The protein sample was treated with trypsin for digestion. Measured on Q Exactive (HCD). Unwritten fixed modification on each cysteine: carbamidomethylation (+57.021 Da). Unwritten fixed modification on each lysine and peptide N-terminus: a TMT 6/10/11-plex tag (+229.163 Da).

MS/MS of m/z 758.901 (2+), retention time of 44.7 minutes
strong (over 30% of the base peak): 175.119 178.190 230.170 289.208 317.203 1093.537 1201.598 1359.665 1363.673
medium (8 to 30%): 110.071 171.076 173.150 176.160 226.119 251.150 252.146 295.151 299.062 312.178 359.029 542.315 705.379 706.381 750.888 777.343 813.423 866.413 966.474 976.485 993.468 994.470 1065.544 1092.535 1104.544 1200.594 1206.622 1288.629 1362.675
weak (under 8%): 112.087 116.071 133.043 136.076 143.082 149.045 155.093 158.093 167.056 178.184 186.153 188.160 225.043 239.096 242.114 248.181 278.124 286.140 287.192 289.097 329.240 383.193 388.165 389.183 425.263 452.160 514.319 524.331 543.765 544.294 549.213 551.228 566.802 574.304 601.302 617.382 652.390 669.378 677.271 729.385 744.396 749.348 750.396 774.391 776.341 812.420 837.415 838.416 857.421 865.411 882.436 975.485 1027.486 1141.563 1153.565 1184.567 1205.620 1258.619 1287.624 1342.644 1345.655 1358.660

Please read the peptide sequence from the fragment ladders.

The precursor ion at m/z 758.901 carries charge 2+, so its neutral mass is 1515.787 Da.

y series, read from the C-terminus, starting from water plus a proton (19.018):
y1 175.119: +156.101 = R
y2 312.178: +137.059 = H
y3 425.263: +113.085 = L/I
y4 524.331: +99.068 = V
y5 652.390: +128.059 = Q
y6 812.420: +160.030 = C(+57.02)
y7 975.485: +163.065 = Y
y9 1200.594: +225.109 = a gap consistent with P + Q
Interval from the last y ion to the full peptide (MH+): 316.20 = S with the terminal +229.16

b ladder as read from the N-terminus, with a proton (1.007) as the base:
b1 317.203: +316.196 = S with the terminal +229.16
b3 542.315: +225.112 = a gap consistent with P + Q
b4 705.379: +163.064 = Y
b5 865.411: +160.032 = C(+57.02)
b6 993.468: +128.057 = Q
b7 1092.535: +99.067 = V
b8 1205.620: +113.085 = L/I
Going from the last b ion to the whole peptide (MH+ minus water): 293.16 = a gap consistent with H + R

So far the sequence reads S{225.112}YCQVLHR, with masses in place of the unread parts. L is written for L/I.

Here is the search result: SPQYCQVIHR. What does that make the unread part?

225.112 = PQ (calculated 225.111)
Calculated mass 1515.782 Da; observed 1515.787 Da.

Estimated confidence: confident
Assignments: 110.071 is immonium H; 112.087 is immonium R-NH3; 133.043 is immonium C(cam); 136.076 is immonium Y; 158.093 is y1-NH3; 175.119 is y1; 230.170 is intact tag; 289.208 is a1; 295.151 is y2-NH3; 312.178 is y2; 317.203 is b1; 388.165 is internal CQV; 389.183 is internal PQY; 425.263 is y3; 452.160 is internal QYC; 514.319 is a3; 524.331 is y4; 542.315 is b3; 543.765 is y8-NH3²⁺; 549.213 is internal PQYC; 551.228 is internal YCQV; 652.390 is y5; 677.271 is internal PQYCQ; 705.379 is b4; 776.341 is internal PQYCQV; 812.420 is y6; 813.423 is y6+i; 837.415 is a5; 838.416 is a5+i; 865.411 is b5; 975.485 is y7; 993.468 is b6; 1092.535 is b7; 1200.594 is y9; 1205.620 is b8